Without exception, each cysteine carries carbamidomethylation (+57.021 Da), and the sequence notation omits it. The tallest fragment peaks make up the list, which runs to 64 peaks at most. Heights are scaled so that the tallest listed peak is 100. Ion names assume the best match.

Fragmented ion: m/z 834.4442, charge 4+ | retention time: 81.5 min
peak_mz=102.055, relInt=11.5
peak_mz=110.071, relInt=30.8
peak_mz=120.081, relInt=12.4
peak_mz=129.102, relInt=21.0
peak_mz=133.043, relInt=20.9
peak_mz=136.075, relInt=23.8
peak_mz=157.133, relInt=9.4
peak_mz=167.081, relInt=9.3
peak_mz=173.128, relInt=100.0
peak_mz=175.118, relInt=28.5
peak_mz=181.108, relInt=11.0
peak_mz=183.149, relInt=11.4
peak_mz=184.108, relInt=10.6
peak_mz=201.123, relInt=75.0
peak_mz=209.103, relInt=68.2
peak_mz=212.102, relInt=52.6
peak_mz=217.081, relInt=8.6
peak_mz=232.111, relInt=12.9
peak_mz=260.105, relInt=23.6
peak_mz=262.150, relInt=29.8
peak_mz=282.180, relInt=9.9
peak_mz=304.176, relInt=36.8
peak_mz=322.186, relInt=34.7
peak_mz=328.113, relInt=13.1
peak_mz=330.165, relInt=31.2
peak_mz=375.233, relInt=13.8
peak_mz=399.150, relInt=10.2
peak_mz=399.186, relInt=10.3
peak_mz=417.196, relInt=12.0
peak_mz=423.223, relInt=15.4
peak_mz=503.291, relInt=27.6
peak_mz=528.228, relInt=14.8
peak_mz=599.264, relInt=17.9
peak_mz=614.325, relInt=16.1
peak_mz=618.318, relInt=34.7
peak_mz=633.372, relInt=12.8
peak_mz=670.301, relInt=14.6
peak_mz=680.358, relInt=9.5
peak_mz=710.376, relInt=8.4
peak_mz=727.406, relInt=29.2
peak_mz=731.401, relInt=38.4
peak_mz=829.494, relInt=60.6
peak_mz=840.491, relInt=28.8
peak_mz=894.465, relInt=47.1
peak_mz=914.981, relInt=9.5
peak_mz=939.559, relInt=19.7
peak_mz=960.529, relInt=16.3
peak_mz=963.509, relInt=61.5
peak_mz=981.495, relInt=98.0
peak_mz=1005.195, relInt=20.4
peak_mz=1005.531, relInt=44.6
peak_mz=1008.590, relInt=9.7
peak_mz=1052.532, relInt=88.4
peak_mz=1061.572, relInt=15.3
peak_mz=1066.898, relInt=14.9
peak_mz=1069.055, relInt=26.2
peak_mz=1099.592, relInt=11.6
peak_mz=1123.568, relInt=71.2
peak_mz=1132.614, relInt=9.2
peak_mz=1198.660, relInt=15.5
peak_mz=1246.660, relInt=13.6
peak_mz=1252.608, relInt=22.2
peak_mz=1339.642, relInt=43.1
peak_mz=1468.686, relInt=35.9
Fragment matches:
y1	175.118
y5	633.372
y7	829.494
y8	960.529
y9	1061.572
y10	1132.614
y11	1246.660
y16^2	914.981
y17^2	963.509
y19^2	1069.055
b6	614.325
b7	727.406
b8	840.491
b9	939.559
b10	1099.592
b11	1198.660
b7-NH3	710.376
internal PPID	423.223
internal PPIDEK	680.358
imm E	102.055
imm C(cam)	133.043
Possible sequences:
* TGKNNVLIVCVPNPPIDEKNATMPVTMLIR, very high
Elemental formula: C145H248N40O43S3
Monoisotopic mass: 3333.7611 Da
Error: -4.0 ppm
Explained intensity: 25%
Taxon: Homo sapiens
Order not fixed by the main ion series: T1-V6, P12-N13, P15-K19, P24-V25, T26-I29

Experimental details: The sample originates from Homo sapiens. Conditions of this sample: strain: HEK293T; material: cells, streptavidin pull-down of biotinylated proteins; treatment: biotin; dose: 500 µM biotin; time: 3 h biotin labelling; medium: DMEM with 10% fetal bovine serum. Protease used: trypsin. Data were collected with HCD fragmentation on LTQ Orbitrap Velos.